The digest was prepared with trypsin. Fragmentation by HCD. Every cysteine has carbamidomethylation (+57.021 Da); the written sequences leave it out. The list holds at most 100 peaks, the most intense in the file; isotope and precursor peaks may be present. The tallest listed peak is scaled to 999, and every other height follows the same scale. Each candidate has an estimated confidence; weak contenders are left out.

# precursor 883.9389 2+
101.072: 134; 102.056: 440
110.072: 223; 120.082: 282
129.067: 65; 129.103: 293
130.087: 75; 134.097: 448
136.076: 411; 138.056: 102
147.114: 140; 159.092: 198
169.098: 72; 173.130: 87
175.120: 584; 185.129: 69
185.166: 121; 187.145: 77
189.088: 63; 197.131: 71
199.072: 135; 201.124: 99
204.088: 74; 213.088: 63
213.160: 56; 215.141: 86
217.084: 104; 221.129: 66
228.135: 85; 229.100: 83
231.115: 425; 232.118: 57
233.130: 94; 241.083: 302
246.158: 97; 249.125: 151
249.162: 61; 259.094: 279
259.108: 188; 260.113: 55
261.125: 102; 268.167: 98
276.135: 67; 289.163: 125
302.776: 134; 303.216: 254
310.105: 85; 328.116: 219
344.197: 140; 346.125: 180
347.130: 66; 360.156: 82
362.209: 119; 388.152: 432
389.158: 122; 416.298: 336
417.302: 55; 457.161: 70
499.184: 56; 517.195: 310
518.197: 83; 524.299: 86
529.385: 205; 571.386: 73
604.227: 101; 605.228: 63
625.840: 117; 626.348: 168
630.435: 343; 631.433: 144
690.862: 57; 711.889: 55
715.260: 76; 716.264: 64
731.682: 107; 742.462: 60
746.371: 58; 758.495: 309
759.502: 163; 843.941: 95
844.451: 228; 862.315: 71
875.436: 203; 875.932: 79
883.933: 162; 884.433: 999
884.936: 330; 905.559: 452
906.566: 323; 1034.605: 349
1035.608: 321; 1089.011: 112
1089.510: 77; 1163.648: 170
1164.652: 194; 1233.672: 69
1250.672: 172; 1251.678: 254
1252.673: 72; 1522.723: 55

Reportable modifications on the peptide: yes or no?
Yes. Modification(s): cyclisation to pyroglutamate on the N-terminus.

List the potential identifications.
#1 (pyro)-QFEESEEFQTLLKR, 0.99

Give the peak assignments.
| m/z | ion |
|---|---|
| 101.072 | imm(Q) |
| 102.056 | imm(E) |
| 120.082 | imm(F) |
| 175.120 | y1+ |
| 187.145 | int(TL-CO) |
| 189.088 | int(ES-CO) |
| 197.131 | int(TL-H2O) |
| 199.072 | int(ES-H2O) |
| 215.141 | int(TL) |
| 217.084 | int(ES) |
| 231.115 | a2+ |
| 232.118 | a2+ isotope |
| 241.083 | int(EE-H2O) |
| 259.094 | int(EE) |
| 259.108 | b2+ |
| 260.113 | b2+ isotope |
| 276.135 | int(FQ) |
| 303.216 | y2+ |
| 328.116 | int(EES-H2O) |
| 346.125 | int(EES) |
| 347.130 | int(EES) isotope |
| 360.156 | a3+ |
| 388.152 | b3+ |
| 389.158 | b3+ isotope |
| 416.298 | y3+ |
| 417.302 | y3+ isotope |
| 499.184 | b4-H2O+ |
| 517.195 | b4+ |
| 518.197 | b4+ isotope |
| 529.385 | y4+ |
| 604.227 | b5+ |
| 605.228 | b5+ isotope |
| 625.840 | y10++ |
| 630.435 | y5+ |
| 631.433 | y5+ isotope |
| 715.260 | b6-H2O+ |
| 716.264 | b6-H2O+ isotope |
| 746.371 | y12-NH3++ |
| 758.495 | y6+ |
| 759.502 | y6+ isotope |
| 862.315 | b7+ |
| 883.933 | precursor++ |
| 905.559 | y7+ |
| 906.566 | y7+ isotope |
| 1034.605 | y8+ |
| 1035.608 | y8+ isotope |
| 1163.648 | y9+ |
| 1164.652 | y9+ isotope |
| 1250.672 | y10+ |
| 1251.678 | y10+ isotope |
| 1252.673 | y10+ 2nd isotope |

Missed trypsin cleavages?
1 left uncut: after K13.

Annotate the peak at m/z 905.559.
Identity of m/z 905.559: y7+ - the last 7 residues (FQTLLKR), charge 1+.

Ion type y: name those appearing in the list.
y1, y2, y3, y4, y5, y6, y7, y8, y9 and y10.

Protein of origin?
BMP/retinoic acid-inducible neural-specific protein 2 (Brinp2, Q6DFY8, Mus musculus), residues 333 to 346; it is shared, with other genes numbering 1.